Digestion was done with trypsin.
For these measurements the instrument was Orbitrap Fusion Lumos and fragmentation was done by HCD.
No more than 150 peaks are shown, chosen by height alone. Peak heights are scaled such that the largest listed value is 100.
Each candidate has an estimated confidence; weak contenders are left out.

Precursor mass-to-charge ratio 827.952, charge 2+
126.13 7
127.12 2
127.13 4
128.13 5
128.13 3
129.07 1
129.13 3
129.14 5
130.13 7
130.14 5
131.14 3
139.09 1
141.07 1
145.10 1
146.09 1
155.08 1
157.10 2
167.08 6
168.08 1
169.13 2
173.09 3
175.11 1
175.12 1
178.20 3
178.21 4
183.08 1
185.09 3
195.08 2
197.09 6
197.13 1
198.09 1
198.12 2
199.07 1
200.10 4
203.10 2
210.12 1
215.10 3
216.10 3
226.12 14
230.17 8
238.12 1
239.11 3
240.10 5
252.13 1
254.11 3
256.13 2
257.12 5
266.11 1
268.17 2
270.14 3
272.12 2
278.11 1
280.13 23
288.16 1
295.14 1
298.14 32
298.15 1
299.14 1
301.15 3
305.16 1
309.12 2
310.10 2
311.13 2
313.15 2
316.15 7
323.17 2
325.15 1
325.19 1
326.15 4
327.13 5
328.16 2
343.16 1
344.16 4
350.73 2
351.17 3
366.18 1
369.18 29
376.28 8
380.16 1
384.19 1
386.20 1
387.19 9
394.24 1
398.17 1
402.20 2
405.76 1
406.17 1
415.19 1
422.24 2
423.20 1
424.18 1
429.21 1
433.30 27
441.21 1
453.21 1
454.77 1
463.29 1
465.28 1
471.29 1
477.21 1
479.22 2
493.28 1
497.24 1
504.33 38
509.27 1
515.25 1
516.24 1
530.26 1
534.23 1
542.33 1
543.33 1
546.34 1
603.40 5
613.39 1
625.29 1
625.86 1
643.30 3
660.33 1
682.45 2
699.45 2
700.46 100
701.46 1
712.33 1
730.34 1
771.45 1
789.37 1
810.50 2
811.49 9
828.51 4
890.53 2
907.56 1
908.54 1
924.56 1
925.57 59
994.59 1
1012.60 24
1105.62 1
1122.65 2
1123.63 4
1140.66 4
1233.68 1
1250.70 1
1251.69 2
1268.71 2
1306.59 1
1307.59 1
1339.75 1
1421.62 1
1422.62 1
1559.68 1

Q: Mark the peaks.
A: 376.28 [y1 +K[+229.1629]], 433.30 [y2 +G], 504.33 [y3 +A], 603.40 [y4 +V], 700.46 [y5 +P], 925.57 [y7 +PQ], 463.29 [y7(2+)], 1012.60 [y8 +S], 1140.66 [y9 +Q], 1268.71 [y10 +Q], 1339.75 [y11 +A], 215.10 [b2 +[+42.0106]-AT], 316.15 [b3 +T], 387.19 [b4 +A], 515.25 [b5 +Q], 643.30 [b6 +Q], 730.34 [b7 +S], 811.49 [y6-NH3], 908.54 [y7-NH3], 454.77 [y7-NH3(2+)], 994.59 [y8-H2O], 1122.65 [y9-H2O], 1123.63 [y9-NH3], 1250.70 [y10-H2O], 1251.69 [y10-NH3], 625.86 [y10-H2O(2+)], 197.09 [b2-H2O], 298.14 [b3-H2O], 369.18 [b4-H2O], 497.24 [b5-H2O], 625.29 [b6-H2O], 712.33 [b7-H2O], 288.16 [a3], 129.07 [AG internal], 145.10 [TA-CO internal], 155.08 [TA-H2O internal], 157.10 [SP-CO internal], 167.08 [SP-H2O internal], 169.13 [PV-CO internal], 173.09 [TA internal], 175.11 [TT-CO internal], 185.09 [SP internal], 197.13 [PV internal], 198.09 [QS-H2O internal], 198.12 [PQ-CO internal], 200.10 [AQ internal], 203.10 [TT internal], 216.10 [QS internal], 226.12 [PQ internal], 257.12 [QQ internal], 268.17 [PVA internal], 295.14 [QSP-H2O internal], 301.15 [TAQ internal], 313.15 [QSP internal], 323.17 [PQP internal], 325.19 [QPV internal], 326.15 [QQS-H2O internal], 328.16 [AQQ internal], 344.16 [QQS internal], 402.20 [TTAQ internal], 415.19 [AQQS internal], 422.24 [PQPV internal], 429.21 [TAQQ internal], 441.21 [QQSP internal], 493.28 [PQPVA internal], 230.17 [whole tag], 126.13 [tag reporter], 127.12 [tag reporter], 127.13 [tag reporter], 128.13 [tag reporter], 128.13 [tag reporter], 129.13 [tag reporter], 129.14 [tag reporter], 130.13 [tag reporter], 130.14 [tag reporter], 131.14 [tag reporter], 168.08 [SP-H2O internal 13C], 701.46 [y5 13C]

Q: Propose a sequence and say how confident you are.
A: [+42.0106]-ATTAQQSPQPVAGK[+229.1629]
Confidence: 0.99

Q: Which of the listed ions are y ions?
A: y1, y2, y3, y4, y5, y7, y8, y9, y10 and y11.

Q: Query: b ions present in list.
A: b2, b3, b4, b5, b6 and b7.

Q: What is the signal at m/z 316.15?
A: At m/z 316.15 the ion is b3, which denotes the first 3 residues (ATT), charge 1+.

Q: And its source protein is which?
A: THUMP domain-containing protein 1 (Thumpd1, Q99J36), residues 2 to 15.